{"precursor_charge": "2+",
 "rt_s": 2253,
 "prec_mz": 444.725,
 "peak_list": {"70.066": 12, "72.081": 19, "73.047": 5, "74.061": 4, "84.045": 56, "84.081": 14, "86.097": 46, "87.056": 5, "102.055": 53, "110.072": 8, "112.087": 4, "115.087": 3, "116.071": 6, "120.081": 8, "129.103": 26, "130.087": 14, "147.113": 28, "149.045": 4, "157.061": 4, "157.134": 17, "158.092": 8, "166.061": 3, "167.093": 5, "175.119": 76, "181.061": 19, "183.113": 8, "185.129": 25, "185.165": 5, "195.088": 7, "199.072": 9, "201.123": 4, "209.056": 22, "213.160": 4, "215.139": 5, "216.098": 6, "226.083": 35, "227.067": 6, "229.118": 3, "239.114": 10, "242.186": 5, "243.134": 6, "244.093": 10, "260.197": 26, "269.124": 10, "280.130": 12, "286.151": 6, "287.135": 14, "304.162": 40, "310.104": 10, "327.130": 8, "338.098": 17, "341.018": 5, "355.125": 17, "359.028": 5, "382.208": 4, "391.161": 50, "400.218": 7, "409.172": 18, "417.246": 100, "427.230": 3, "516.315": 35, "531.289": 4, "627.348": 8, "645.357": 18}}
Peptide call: ENEVIER (0.99)
PTMs: none; Molecular formula: C36H61N11O15; Explained intensity: 58%; Backbone bonds with an ion: 5 of 6; Measured neutral mass: 887.435 Da; Order not shown by the fragments: E1-N2
Assigned peaks: y1 at 175.119, y2 at 304.162, y3 at 417.246, y4 at 516.315, y5 at 645.357, b2 at 244.093, y1-NH3 at 158.092, y2-H2O at 286.151, y2-NH3 at 287.135, y3-NH3 at 400.218, y5-H2O at 627.348, b2-H2O at 226.083, b2-NH3 at 227.067, b3-H2O at 355.125, a1 at 102.055, a2 at 216.098, VI-CO internal at 185.165, EV-CO internal at 201.123, VI internal at 213.160, IE-CO internal at 215.139, EV internal at 229.118, IE internal at 243.134, immonium V at 72.081, immonium E-H2O at 84.045, immonium L/I at 86.097, immonium N at 87.056, immonium R-NH3 at 112.087

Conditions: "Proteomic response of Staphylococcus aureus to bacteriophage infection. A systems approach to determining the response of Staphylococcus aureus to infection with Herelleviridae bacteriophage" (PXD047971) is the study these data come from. The material is from Staphylococcus aureus. The sample: strain: SA191REV (sequence type 239); material: cells; medium: LB. The sample was digested using trypsin. For these measurements the instrument was Q Exactive HF.